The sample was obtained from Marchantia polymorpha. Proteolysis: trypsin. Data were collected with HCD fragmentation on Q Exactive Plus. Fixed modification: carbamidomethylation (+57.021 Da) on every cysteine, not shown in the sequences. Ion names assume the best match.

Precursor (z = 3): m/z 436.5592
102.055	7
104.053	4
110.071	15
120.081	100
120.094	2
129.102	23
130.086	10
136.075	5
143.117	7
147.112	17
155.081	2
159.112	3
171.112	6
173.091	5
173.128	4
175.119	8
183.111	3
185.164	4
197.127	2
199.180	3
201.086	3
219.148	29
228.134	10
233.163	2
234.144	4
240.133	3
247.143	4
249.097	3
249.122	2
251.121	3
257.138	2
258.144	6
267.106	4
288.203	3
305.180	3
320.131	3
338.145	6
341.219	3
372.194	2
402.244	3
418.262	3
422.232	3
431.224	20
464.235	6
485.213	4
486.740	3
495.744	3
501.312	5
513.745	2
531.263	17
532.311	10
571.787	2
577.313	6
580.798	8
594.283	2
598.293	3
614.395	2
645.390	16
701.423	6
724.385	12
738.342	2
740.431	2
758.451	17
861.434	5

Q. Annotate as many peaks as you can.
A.
y1 +K: 147.11
y4 +STE: 464.24
y5 +L: 577.31
y6 +F: 724.39
y7 +H: 861.43
y7++: 431.22
y8++ +E: 495.74
y9++ +A: 531.26
y10++ +V: 580.80
b2 +FV: 247.14
y1-H2O: 129.10
y1-NH3: 130.09
y2-H2O: 258.14
y8-H2O++: 486.74
y10-H2O++: 571.79
a2: 219.15
int. VA-CO: 143.12
int. VA: 171.11
int. AE-CO: 173.09
int. AE: 201.09
int. EH-H2O: 249.10
int. EH: 267.11
int. AEH-H2O: 320.13
int. AEH: 338.15
int. AEHF: 485.21
E immonium: 102.06
H immonium: 110.07
F immonium: 120.08

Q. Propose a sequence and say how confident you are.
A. FVAEHFLSTEK - 0.99

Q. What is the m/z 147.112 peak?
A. The peak at m/z 147.112 is assigned to y1, which represents the last residue (K), charge 1+.

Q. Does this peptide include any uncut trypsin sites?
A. None were missed.